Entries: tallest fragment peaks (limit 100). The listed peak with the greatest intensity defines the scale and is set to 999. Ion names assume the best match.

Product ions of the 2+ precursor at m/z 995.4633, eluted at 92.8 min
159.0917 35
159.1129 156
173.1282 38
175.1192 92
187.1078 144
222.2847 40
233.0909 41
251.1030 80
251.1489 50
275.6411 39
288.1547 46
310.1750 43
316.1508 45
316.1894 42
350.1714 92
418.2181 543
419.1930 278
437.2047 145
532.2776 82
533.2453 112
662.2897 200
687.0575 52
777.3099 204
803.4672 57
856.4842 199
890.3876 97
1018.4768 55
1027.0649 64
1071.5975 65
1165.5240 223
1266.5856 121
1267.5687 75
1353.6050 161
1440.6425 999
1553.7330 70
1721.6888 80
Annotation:
m/z 175.1192: y1 +R
m/z 418.2181: y3 +GW
m/z 533.2453: y4 +D
m/z 662.2897: y5 +E
m/z 777.3099: y6 +D
m/z 890.3876: y7 +I
m/z 1018.4768: y8 +Q
m/z 1165.5240: y9 +F
m/z 1266.5856: y10 +T
m/z 1353.6050: y11 +S
m/z 1440.6425: y12 +S
m/z 1553.7330: y13 +I
m/z 187.1078: b2 +SV
m/z 350.1714: b3 +Y
m/z 437.2047: b4 +S
m/z 419.1930: b4-H2O
m/z 532.2776: b5-H2O
m/z 159.1129: a2
m/z 233.0909: internal YS-H2O
m/z 251.1030: internal YS
m/z 288.1547: internal SIS
m/z 159.0917: imm(W)
Likeliest peptide: SVYSISSTFQIDEDGWR, near certain, 99%
Elemental formula: C88H128N22O31 | Theoretical neutral mass: 1988.9116 Da | Mass error: +0.2 ppm | Cleavages seen: 14 of 16 | From protein: Laminin subunit gamma-1 (LAMC1, P11047) | Protein positions: 511-527 | Species: Homo sapiens | Precursor neutral mass: 1988.912 Da | Order taken from the database: S1-V2, G15-W16

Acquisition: The sample was taken from Homo sapiens. The sample: material: kidney allograft glomeruli (laser-microdissected, FFPE). Proteins were proteolysed with trypsin. These spectra were measured on Q Exactive.